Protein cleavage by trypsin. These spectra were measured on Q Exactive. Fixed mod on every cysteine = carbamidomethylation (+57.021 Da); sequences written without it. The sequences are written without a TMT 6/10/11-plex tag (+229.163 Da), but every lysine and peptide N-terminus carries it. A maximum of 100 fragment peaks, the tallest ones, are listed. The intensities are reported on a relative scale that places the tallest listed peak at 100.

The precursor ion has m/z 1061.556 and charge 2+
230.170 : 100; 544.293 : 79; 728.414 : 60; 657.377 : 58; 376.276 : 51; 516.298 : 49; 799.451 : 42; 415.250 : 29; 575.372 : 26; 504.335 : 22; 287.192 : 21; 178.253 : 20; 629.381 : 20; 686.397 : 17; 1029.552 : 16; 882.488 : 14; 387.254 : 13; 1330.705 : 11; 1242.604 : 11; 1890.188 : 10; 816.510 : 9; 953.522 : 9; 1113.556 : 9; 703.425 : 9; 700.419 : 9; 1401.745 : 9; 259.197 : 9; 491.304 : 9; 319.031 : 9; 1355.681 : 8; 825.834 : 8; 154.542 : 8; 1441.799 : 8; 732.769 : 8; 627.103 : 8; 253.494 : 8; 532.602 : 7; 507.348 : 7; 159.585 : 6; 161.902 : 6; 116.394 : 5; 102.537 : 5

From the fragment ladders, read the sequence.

The precursor has m/z 1061.556 and charge 2+, which gives a neutral mass of 2121.097 Da.

y fragments, read from the C-terminus, starting with one water and one proton (19.018):
y1 376.276: +357.258 = K(+229.16)
y2 504.335: +128.059 = Q
y3 575.372: +71.037 = A
y4 703.425: +128.053 = Q
y5 816.510: +113.085 = L/I
Subtract the last y ion from the whole peptide (MH+): 1305.59 = a gap, left open

b-ion series, N-terminus onward, starting at 1.007 (a proton):
b1 287.192: +286.185 = G with the terminal +229.16
b2 415.250: +128.058 = Q
b3 544.293: +129.043 = E
b4 657.377: +113.084 = L/I
b5 728.414: +71.037 = A
b6 799.451: +71.037 = A

Given the precursor mass, the b ion at 799.451 and the y ion at 816.510 break bonds that are 507.15 apart: a gap, left open

Reading, N- to C-terminus: GQELAA[gap 507.15]LQAQK (unresolved stretches are given as masses). Leu and Ile weigh the same, so both are written L.

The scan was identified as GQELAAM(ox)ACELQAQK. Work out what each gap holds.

507.15: M(ox)AC(cam)E, 507.146 by calculation
Peptide mass: 2121.096 Da (calculated).

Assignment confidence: very high, 99%
Matched peaks: 230.17: cleaved tag | 259.20: a1 | 287.19: b1 | 376.28: y1 | 387.25: a2 | 415.25: b2 | 504.34: y2 | 516.30: a3 | 544.29: b3 | 575.37: y3 | 629.38: a4 | 657.38: b4 | 686.40: y4-NH3 | 700.42: a5 | 703.43: y4 | 728.41: b5 | 799.45: b6 | 816.51: y5 | 882.49: b7-CH4SO | 953.52: b8-CH4SO | 1029.55: precursor-CH4SO++ | 1113.56: b9-CH4SO | 1242.60: b10-CH4SO | 1330.71: y10-CH4SO | 1355.68: b11-CH4SO | 1401.75: y11-CH4SO